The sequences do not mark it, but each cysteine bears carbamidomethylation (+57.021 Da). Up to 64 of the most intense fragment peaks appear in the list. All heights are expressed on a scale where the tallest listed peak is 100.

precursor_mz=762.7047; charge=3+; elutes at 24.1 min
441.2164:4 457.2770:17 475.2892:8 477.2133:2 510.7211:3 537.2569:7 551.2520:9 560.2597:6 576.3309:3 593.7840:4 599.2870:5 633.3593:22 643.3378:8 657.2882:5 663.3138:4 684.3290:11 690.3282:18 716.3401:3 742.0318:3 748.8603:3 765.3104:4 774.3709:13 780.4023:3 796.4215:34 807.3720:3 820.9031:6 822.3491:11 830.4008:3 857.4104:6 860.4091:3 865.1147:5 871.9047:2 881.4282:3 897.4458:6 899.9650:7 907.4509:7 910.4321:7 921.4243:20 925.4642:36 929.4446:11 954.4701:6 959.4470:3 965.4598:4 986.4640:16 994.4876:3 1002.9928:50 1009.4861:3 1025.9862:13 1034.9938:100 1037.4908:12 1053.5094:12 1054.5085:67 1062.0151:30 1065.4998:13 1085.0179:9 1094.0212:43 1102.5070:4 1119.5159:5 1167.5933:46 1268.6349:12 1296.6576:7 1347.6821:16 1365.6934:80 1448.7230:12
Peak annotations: y4-H2O (457.2770), y4 (475.2892), internal-SNKM[Oxidation] (477.2133), b12-H2O++ (551.2520), b12++ (560.2597), y5 (576.3309), y6 (633.3593), b9 (774.3709), y7 (796.4215), y14++ (820.9031), b10-CH4SO (857.4104), y8-H2O (907.4509), b10 (921.4243), y8 (925.4642), b11-CH4SO (954.4701), y9-NH3 (1037.4908), y9 (1054.5085), y21-CH4SO++ (1062.0151), y20++ (1065.4998), y21-H2O++ (1085.0179), y21++ (1094.0212), b12 (1119.5159), y10 (1167.5933), y11 (1268.6349), y12-H2O (1347.6821), y12 (1365.6934), y13-CH4SO (1448.7230)
Possible sequences:
1) VGGGSSSNKM[Oxidation]PTLEEYGTNLTK 0.99
Molecular formula: C95H156N26O37S; Calculated mass: 2285.0845 Da; Error: +3.4 ppm; Cleavages seen: 13 of 21; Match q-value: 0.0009; Organism: Arabidopsis thaliana; Measured neutral mass: 2285.092 Da; Termini: one end was not made by the enzyme

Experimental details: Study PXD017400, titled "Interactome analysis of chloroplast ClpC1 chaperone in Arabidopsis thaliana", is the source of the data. The biological source of the sample is Arabidopsis thaliana. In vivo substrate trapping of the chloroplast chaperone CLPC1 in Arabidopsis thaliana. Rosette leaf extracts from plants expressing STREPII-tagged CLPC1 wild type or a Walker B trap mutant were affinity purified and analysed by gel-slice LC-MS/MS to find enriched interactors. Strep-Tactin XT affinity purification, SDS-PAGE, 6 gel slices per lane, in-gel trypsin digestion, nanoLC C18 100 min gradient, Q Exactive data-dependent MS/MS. Sample details: material: rosette leaf, StrepTactin affinity eluate. Proteolysis was carried out with trypsin. Instrument: Q Exactive.